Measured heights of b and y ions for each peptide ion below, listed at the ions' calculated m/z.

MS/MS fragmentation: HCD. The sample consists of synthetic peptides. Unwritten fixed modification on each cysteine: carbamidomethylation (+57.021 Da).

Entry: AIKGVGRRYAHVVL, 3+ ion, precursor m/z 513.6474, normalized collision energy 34
605.352 (999) = b11++
654.886 (350) = b12++
677.907 (350) = y12++
613.859 (150) = y11++
231.170 (80) = y2
132.102 (50) = y1
704.420 (40) = b13++
185.128 (30) = b2
536.822 (20) = b10++
734.449 (20) = y13++

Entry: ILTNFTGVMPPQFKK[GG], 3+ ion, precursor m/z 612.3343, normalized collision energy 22
429.745 (999) = y6++
858.483 (470) = y6
804.914 (340) = y13++
761.430 (220) = y5
846.472 (180) = b8
227.175 (120) = b2
977.512 (120) = b9
861.456 (100) = y14++
261.156 (70) = y1
495.265 (70) = y7++
747.404 (60) = b7
989.524 (50) = y7
536.319 (30) = y3
754.390 (30) = y12++
573.310 (20) = y9++
697.368 (20) = y11++

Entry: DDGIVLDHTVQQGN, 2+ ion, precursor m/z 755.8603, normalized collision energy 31
288.083 (999) = b3
401.167 (440) = b4
1193.580 (300) = b11
231.061 (270) = b2
1110.554 (240) = y10
966.453 (200) = b9
1065.521 (190) = b10
133.061 (180) = y1
318.141 (170) = y3
1011.485 (140) = y9
190.082 (130) = y2
500.235 (110) = b5
865.405 (100) = b8
446.199 (80) = y4
898.401 (80) = y8
1321.638 (60) = b12
783.374 (50) = y7
728.346 (30) = b7
613.319 (20) = b6
661.323 (20) = b12++
689.833 (20) = b13++
1378.660 (20) = b13

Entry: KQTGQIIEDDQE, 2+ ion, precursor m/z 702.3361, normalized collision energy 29
656.373 (999) = b6
769.457 (899) = b7
543.289 (340) = b5
898.499 (340) = b8
276.119 (310) = y2
148.060 (280) = y1
1128.553 (250) = b10
1013.526 (220) = b9
635.216 (150) = y5
358.208 (140) = b3
748.300 (130) = y6
391.146 (120) = y3
257.161 (100) = b2
385.232 (90) = b7++
506.173 (90) = y4
564.780 (70) = b10++
328.690 (50) = b6++
449.753 (50) = b8++
415.230 (40) = b4
1256.612 (40) = b11
507.267 (30) = b9++
861.384 (30) = y7
628.810 (20) = b11++

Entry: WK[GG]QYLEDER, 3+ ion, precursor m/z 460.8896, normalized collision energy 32
304.162 (999) = y2
548.231 (889) = y4
419.188 (300) = y3
175.119 (280) = y1
661.315 (240) = y5
557.283 (180) = b3
720.346 (150) = b4
429.224 (80) = b2
824.378 (80) = y6
952.437 (20) = y7

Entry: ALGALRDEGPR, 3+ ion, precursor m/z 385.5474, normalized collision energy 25
485.757 (999) = y9++
542.299 (90) = y10++
185.128 (50) = b2
458.236 (40) = y4
329.193 (30) = y3
457.246 (30) = y8++
421.728 (20) = y7++

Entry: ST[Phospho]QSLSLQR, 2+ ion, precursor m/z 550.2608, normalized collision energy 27
703.410 (999) = y6
503.294 (739) = y4
616.378 (380) = y5
831.468 (260) = y7
416.262 (180) = y3
303.178 (150) = y2
175.119 (140) = y1
269.053 (80) = b2
484.144 (50) = b4
397.112 (10) = b3

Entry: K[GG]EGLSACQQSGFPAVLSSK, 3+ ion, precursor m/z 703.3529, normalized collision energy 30
701.419 (999) = y7
992.541 (719) = y10
905.509 (470) = y9
700.362 (430) = b6
434.261 (290) = y4
860.393 (270) = b7
351.213 (250) = y7++
321.177 (220) = y3
542.293 (180) = b4
629.325 (180) = b5
988.452 (170) = b8
848.488 (140) = y8
372.188 (130) = b2
533.329 (120) = y5
1120.600 (100) = y11
147.113 (90) = y1
604.366 (90) = y6
430.700 (80) = b7++
558.759 (80) = b9++
234.145 (70) = y2
429.209 (70) = b3
494.729 (70) = b8++
602.275 (60) = b10++
1116.510 (50) = b9
315.166 (40) = b5++
350.685 (30) = b6++
424.747 (30) = y8++
624.833 (30) = y12++

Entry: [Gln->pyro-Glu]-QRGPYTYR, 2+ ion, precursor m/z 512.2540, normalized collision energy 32
756.367 (999) = y6
175.119 (879) = y1
268.140 (719) = b2
439.230 (679) = y3
686.326 (430) = b6
338.182 (400) = y2
585.278 (340) = b5
849.389 (340) = b7
699.346 (320) = y5
602.293 (300) = y4
350.177 (280) = y5++
325.162 (190) = b3
343.666 (140) = b6++
378.687 (130) = y6++
456.738 (20) = y7++
293.143 (10) = b5++

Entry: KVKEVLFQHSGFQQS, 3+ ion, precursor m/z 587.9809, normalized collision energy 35
700.888 (999) = b12++
106.050 (829) = y1
627.354 (682) = b11++
764.917 (585) = b13++
234.108 (341) = y2
228.171 (317) = b2
555.327 (268) = b9++
598.843 (268) = b10++
584.377 (244) = b5
697.461 (244) = b6
972.588 (171) = b8
356.266 (122) = b3
844.529 (122) = b7
485.308 (98) = b4
349.234 (73) = b6++
292.692 (49) = b5++
828.946 (49) = b14++